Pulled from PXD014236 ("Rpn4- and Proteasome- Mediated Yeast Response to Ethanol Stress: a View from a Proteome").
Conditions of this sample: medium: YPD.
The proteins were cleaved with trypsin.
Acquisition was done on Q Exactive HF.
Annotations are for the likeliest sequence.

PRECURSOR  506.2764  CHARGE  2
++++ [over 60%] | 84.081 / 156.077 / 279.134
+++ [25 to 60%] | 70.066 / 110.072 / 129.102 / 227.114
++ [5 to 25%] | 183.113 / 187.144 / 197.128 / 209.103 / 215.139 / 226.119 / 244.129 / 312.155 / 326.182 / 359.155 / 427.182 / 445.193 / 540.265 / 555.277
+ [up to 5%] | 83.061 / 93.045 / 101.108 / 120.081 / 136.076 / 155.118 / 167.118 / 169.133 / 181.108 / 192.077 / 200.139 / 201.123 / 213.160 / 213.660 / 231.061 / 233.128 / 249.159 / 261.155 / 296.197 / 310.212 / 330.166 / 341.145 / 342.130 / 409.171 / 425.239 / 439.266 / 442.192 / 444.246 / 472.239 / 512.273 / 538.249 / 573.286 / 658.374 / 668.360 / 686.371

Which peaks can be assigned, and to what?
84.081 (immonium K-NH3), 101.108 (a(1)), 110.072 (immonium H), 156.077 (y(1)), 209.103 (y(2)-H2O), 226.119 (b(2)-H2O), 227.114 (y(2)), 244.129 (b(2)), 312.155 (internal DLT-H2O), 326.182 (y(3)), 330.166 (internal DLT), 341.145 (b(3)-H2O), 342.130 (b(3)-NH3), 359.155 (b(3)), 439.266 (y(4)), 444.246 (a(4)), 445.193 (internal DDLT), 472.239 (b(4)), 555.277 (b(5)-H2O), 573.286 (b(5)), 658.374 (a(6)), 668.360 (b(6)-H2O), 686.371 (b(6))

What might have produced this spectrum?
KDDLTIVAH (high)

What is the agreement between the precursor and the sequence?
theoretical_mz=506.2771; error=-1.4 ppm.

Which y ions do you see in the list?
y1, y2, y3 and y4.

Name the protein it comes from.
Heat shock protein homolog SSE1 (SSE1, P32589), residues 530 to 538.